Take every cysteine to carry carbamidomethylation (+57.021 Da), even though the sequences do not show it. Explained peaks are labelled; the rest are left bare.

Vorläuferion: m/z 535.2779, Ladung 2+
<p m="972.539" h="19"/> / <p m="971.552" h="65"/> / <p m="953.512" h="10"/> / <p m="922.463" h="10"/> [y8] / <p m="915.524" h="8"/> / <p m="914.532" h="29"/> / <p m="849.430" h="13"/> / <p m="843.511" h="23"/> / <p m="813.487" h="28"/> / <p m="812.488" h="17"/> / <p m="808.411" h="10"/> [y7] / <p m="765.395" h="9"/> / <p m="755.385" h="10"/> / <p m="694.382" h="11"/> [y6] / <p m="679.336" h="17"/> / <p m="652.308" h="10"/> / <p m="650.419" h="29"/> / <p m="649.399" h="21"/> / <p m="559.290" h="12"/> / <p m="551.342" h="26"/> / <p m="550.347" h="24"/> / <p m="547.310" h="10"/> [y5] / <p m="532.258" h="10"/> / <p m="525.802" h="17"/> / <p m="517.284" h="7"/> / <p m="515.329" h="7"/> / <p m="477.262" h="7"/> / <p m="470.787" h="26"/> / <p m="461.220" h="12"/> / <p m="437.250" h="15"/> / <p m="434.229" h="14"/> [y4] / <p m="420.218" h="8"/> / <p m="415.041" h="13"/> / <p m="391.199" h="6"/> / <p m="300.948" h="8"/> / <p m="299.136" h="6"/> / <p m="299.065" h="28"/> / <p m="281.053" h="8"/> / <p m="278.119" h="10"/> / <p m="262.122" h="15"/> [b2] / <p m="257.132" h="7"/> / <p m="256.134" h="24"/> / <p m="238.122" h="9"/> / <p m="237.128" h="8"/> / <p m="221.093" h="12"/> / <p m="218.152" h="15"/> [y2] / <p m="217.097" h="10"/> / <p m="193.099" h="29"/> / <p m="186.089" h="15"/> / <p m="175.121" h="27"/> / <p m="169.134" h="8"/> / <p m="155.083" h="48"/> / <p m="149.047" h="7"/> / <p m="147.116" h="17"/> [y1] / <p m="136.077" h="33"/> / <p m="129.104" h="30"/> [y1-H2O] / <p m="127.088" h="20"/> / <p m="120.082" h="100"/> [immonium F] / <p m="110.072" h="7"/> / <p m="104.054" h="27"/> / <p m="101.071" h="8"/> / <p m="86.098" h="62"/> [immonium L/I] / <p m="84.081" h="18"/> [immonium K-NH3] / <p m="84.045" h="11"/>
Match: FNNFLTDAK
Chance of being right: 0.95
Molecular formula: C49H72N12O15; Error: +16.1 ppm; Bonds covered: 7 of 8; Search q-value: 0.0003; Species: Homo sapiens; Peptide ends: one end was not made by the enzyme; Order taken from the database: T6-D7

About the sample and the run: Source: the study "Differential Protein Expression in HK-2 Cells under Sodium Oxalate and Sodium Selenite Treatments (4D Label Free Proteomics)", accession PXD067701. Origin (species): Homo sapiens. Experimental condition: strain: HK-2; material: cells; treatment: sodium oxalate. Protease: trypsin. Run on Q Exactive, fragmented with HCD.